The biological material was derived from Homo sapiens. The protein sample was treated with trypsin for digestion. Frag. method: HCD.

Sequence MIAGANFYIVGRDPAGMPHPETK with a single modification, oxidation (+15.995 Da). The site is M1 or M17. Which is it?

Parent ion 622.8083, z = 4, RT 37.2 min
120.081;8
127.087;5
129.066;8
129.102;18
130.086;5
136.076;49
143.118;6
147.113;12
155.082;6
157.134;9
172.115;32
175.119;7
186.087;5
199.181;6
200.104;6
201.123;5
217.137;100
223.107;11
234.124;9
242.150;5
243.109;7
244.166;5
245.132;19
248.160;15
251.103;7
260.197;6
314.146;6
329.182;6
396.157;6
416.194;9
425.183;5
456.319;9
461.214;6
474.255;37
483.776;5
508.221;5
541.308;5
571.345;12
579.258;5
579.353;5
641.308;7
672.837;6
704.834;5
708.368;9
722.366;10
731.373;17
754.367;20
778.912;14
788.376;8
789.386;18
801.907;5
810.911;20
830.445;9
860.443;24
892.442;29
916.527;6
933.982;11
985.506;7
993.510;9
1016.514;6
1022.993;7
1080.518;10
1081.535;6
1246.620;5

Supporting ion data: y14(2+) at 754.367, y15(2+) at 810.911 and y16(2+) at 892.442. Fit: M17, not M1. It is on M17, making the peptide MIAGANFYIVGRDPAGM(+15.99)PHPETK.

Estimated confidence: 0.99
Peak labels:
120.081 → immonium F
129.066 → int(AG)
129.102 → y1-H2O
130.086 → y1-NH3
136.076 → immonium Y
147.113 → y1
186.087 → int(AN)
200.104 → int(AGA)
217.137 → a2
242.150 → int(IAG)
243.109 → int(GAN)
245.132 → b2
248.160 → y2
314.146 → int(AGAN)
425.183 → int(NFY)
461.214 → int(PHPE)
474.255 → y4
672.837 → y13-CH4SO(2+)
704.834 → y13(2+)
708.368 → y6
722.366 → y14-CH4SO(2+)
754.367 → y14(2+)
778.912 → y15-CH4SO(2+)
801.907 → y15-H2O(2+)
810.911 → y15(2+)
860.443 → y16-CH4SO(2+)
892.442 → y16(2+)
1016.514 → y10-CH4SO
1022.993 → y18(2+)
1080.518 → y10